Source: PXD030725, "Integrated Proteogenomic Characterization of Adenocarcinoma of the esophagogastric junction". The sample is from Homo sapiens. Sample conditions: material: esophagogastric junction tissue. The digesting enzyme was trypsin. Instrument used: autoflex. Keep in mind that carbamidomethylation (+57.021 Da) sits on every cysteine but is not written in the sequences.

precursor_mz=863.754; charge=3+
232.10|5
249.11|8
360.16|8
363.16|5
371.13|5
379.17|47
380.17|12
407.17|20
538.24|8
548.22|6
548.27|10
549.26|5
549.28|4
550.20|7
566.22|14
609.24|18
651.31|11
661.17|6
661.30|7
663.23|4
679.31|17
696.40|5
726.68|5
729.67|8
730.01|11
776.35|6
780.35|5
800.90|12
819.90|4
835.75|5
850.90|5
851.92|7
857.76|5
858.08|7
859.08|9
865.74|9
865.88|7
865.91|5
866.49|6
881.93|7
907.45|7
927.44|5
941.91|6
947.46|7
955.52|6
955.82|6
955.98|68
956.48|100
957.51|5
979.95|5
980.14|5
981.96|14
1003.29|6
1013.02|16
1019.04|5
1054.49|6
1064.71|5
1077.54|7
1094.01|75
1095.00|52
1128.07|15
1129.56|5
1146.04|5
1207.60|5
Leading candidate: MGFTELPLTGSTFHDQIAMLSHR
Reliability: fairly confident
PTMs: none
Chemical formula: C114H177N31O34S2
Bonds covered: 6 of 22
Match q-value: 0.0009
Precursor neutral mass: 2588.240 Da
Stretches of unproven order: M1-E5, T9-F13, H14-D15, Q16-R23
Annotation: y17^2+ isotope (956.48); y17^2+ (955.98); b6 (679.31); b5 (566.22); a6 (651.31); precursor-NH3^3+ (858.08); y16^2+ (907.45); b6-H2O (661.30); y17-NH3^2+ (947.46); b7 (776.35); b5-H2O (548.22); y8 (955.52); precursor-H2O^3+ (857.76); y10 (1207.60); y15^2+ (850.90)